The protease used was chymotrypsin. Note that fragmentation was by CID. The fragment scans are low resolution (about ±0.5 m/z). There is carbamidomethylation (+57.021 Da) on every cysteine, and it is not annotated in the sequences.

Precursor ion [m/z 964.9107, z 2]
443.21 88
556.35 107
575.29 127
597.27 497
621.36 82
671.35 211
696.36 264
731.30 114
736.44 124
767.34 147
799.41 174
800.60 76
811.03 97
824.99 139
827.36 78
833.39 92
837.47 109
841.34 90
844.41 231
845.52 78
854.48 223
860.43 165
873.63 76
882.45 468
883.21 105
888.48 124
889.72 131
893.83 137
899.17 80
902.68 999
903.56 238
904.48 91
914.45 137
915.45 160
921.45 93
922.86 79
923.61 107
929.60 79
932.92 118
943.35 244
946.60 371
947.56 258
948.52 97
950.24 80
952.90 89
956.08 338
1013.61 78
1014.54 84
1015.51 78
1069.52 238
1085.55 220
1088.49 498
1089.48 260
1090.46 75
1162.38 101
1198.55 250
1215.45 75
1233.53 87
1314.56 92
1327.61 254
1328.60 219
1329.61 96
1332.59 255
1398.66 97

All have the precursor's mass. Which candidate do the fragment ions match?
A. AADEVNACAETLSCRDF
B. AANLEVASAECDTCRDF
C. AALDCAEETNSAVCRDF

C, sequence AALDCAEETNSAVCRDF.

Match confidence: secure, 99%
Interpreted peaks: 597.27 [y4] | 696.36 [y5] | 731.30 [b7] | 767.34 [y6] | 837.47 [y14^2 or y7-NH3] | 854.48 [y7] | 860.43 [b8] | 882.45 [b16^2] | 929.60 [y16^2] | 943.35 [b9-H2O] | 956.08 [p-H2O^2] | 1069.52 [y9] | 1162.38 [b11] | 1198.55 [y10] | 1215.45 [b12-H2O] | 1233.53 [b12] | 1314.56 [b13-H2O] | 1327.61 [y11] | 1328.60 [y11+i] | 1332.59 [b13] | 1398.66 [y12]